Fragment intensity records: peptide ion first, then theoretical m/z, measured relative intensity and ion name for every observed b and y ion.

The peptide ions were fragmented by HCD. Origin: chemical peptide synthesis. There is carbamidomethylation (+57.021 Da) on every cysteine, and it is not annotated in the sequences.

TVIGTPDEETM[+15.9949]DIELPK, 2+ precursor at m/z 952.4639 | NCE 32
147.113 (8) <y1>, 201.123 (100) <b2>, 244.166 (84) <y2>, 314.207 (12) <b3>, 357.250 (18) <y3>, 371.229 (14) <b4>
472.277 (7) <b5>, 486.292 (14) <y4>, 599.376 (14) <y5>, 714.403 (7) <y6>, 716.829 (45) <y12^2>, 767.353 (7) <y13^2>
852.406 (3) <y15^2>, 861.439 (4) <y7>, 962.486 (11) <y8>, 1091.529 (7) <y9>, 1220.572 (8) <y10>, 1335.598 (6) <y11>
1432.651 (46) <y12>, 1533.699 (2) <y13>, 1590.720 (9) <y14>, 1703.804 (2) <y15>

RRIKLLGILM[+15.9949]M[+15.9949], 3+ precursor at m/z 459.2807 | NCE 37
157.108 (1) <b2^2>, 166.053 (41) <y1>, 277.698 (3) <b4^2>, 313.089 (16) <y2>, 313.210 (1) <b2>, 334.240 (2) <b5^2>
390.782 (3) <b6^2>, 419.293 (34) <b7^2>, 426.173 (2) <y3>, 426.294 (2) <b3>, 475.835 (100) <b8^2>, 532.377 (73) <b9^2>
554.389 (1) <b4>, 605.894 (6) <b10^2>, 667.473 (1) <b5>, 837.578 (5) <b7>, 950.662 (3) <b8>

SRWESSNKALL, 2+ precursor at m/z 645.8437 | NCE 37
132.102 (5) <y1>, 244.140 (14) <b2>, 245.186 (12) <y2>, 430.220 (5) <b3>, 444.318 (2) <y4>, 488.236 (12) <b8^2>
523.754 (100) <b9^2>, 559.262 (33) <b4>, 580.296 (16) <b10^2>, 646.294 (21) <b5>, 733.326 (29) <b6>, 847.369 (67) <b7>
975.464 (38) <b8>, 1046.501 (11) <b9>

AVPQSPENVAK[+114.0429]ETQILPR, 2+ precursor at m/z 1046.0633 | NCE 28
272.172 (11) <y2>, 385.256 (8) <y3>, 483.256 (3) <b5>, 498.340 (2) <y4>, 626.398 (2) <y5>, 727.446 (4) <y6>
804.939 (10) <y13^2>, 823.394 (2) <b8>, 848.455 (9) <y14^2>, 856.489 (6) <y7>, 922.463 (1) <b9>, 961.010 (100) <y16^2>
1010.545 (1) <y17^2>, 1098.627 (4) <y8>, 1169.664 (10) <y9>, 1268.732 (2) <y10>, 1382.775 (2) <y11>, 1608.870 (11) <y13>
1695.902 (4) <y14>

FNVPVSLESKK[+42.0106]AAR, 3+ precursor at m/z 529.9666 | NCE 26
262.119 (29) <b2>, 361.187 (5) <b3>, 487.299 (1) <y4>, 516.296 (7) <y9^2>, 565.830 (9) <y10^2>, 614.356 (100) <y11^2>
663.891 (22) <y12^2>, 702.426 (2) <y6>, 720.912 (6) <y13^2>, 831.468 (2) <y7>, 1031.584 (3) <y9>

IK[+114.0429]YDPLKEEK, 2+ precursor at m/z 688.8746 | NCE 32
147.113 (14) <y1>, 276.155 (13) <y2>, 356.229 (17) <b2>, 405.198 (12) <y3>, 519.293 (8) <b3>, 533.293 (16) <y4>
615.822 (3) <b9^2>, 632.333 (39) <y9^2>, 634.320 (15) <b4>, 731.372 (5) <b5>, 743.430 (100) <y6>, 844.456 (9) <b6>
858.457 (23) <y7>, 972.551 (5) <b7>, 1021.520 (83) <y8>, 1101.594 (9) <b8>, 1230.636 (5) <b9>, 1263.658 (9) <y9>

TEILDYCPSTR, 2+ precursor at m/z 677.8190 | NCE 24
175.119 (4) <y1>, 231.098 (100) <b2>, 276.167 (3) <y2>, 344.182 (65) <b3>, 363.199 (2) <y3>, 392.176 (2) <y6^2>
457.266 (12) <b4>, 460.251 (42) <y4>, 506.232 (3) <y8^2>, 562.774 (29) <y9^2>, 572.293 (11) <b5>, 620.282 (31) <y5>
627.295 (1) <y10^2>, 735.356 (5) <b6>, 783.345 (43) <y6>, 895.387 (6) <b7>, 898.372 (98) <y7>, 1011.456 (98) <y8>
1124.541 (47) <y9>, 1180.519 (1) <b10>

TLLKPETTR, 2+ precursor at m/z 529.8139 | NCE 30
175.119 (5) <y1>, 215.139 (35) <b2>, 302.158 (3) <y5^2>, 328.223 (7) <b3>, 366.206 (14) <y6^2>, 377.214 (3) <y3>
422.748 (13) <y7^2>, 479.290 (5) <y8^2>, 506.257 (2) <y4>, 603.310 (100) <y5>, 731.405 (28) <y6>, 844.489 (27) <y7>

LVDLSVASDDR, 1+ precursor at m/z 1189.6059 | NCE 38
175.119 (80) <y1>, 213.160 (20) <b2>, 290.146 (100) <y2>, 328.187 (58) <b3>, 405.173 (7) <y3>, 441.271 (4) <b4>
492.205 (6) <y4>, 528.303 (8) <b5>, 563.242 (7) <y5>, 662.310 (3) <y6>, 749.342 (4) <y7>, 862.427 (43) <y8>
977.453 (2) <y9>

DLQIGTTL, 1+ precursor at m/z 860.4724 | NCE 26
229.118 (11) <b2>, 233.150 (5) <y2>, 334.197 (2) <y3>, 357.177 (100) <b3>, 470.261 (30) <b4>, 504.303 (34) <y5>
527.282 (23) <b5>, 628.330 (24) <b6>, 632.361 (10) <y6>, 729.378 (16) <b7>

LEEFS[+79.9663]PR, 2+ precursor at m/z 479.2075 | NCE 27
175.119 (11) <y1>, 243.134 (100) <b2>, 272.172 (90) <y2>, 293.623 (4) <y4^2>, 372.177 (14) <b3>, 439.170 (15) <y3>
586.238 (21) <y4>, 715.281 (84) <y5>, 844.324 (48) <y6>

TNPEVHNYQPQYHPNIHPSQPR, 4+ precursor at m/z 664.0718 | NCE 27
216.098 (26) <b2>, 292.661 (9) <y5^2>, 523.281 (9) <y9^2>, 524.267 (14) <y13^3>, 584.315 (12) <y5>, 591.810 (4) <y10^2>
654.802 (5) <b11^2>, 673.342 (5) <y11^2>, 705.009 (12) <y17^3>, 721.374 (2) <y6>, 737.371 (2) <y12^2>, 738.031 (7) <y18^3>
781.046 (2) <y19^3>, 785.897 (35) <y13^2>, 813.396 (100) <y20^3>, 851.411 (2) <y21^3>, 966.953 (2) <b16^2>, 988.480 (5) <y16^2>
1035.482 (2) <b17^2>, 1045.554 (5) <y9>, 1057.009 (4) <y17^2>, 1083.485 (4) <b9>